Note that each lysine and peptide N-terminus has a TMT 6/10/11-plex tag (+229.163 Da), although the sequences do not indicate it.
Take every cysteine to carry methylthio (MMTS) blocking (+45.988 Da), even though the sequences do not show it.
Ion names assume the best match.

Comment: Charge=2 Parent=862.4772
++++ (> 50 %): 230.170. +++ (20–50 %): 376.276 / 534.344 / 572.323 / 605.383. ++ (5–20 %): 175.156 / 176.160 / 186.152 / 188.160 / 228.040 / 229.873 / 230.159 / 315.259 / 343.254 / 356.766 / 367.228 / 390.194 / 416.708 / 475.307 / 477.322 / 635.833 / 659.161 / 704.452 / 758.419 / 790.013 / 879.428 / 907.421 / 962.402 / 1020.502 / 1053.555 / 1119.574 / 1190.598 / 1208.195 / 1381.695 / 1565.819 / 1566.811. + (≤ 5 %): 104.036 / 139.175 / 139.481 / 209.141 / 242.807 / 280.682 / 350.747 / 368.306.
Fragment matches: whole tag (230.170), a1 (315.259), b1 (343.254), y1 (376.276), y2 (477.322), y3 (534.344), b4 (572.323), y4 (605.383), y5 (704.452), b6 (758.419), a7 (879.428), b7 (907.421), b8 (1020.502), y8 (1053.555), b9 (1119.574), b10 (1190.598), y12 (1381.695)
Best match: LGGDVSCLVAGTK
Match confidence: 99%
Modified residues: only the fixed ones
Formula: C68[13C]8H132N16[15N]2O22S2
Share of listed intensity explained: 65%
Cleavages seen: 10 of 12
Order not fixed by the main ion series: G2-D4

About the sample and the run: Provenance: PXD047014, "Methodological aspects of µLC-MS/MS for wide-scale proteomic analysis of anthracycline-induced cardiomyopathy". Organism(s): Oryctolagus cuniculus. Sample conditions: strain: New Zealand White; material: left ventricular myocardium; tmt channels: daunorubicin-treated and saline control, 3 animals each. Proteolysis was carried out with trypsin. Mass spectrometer Q Exactive, fragmentation HCD.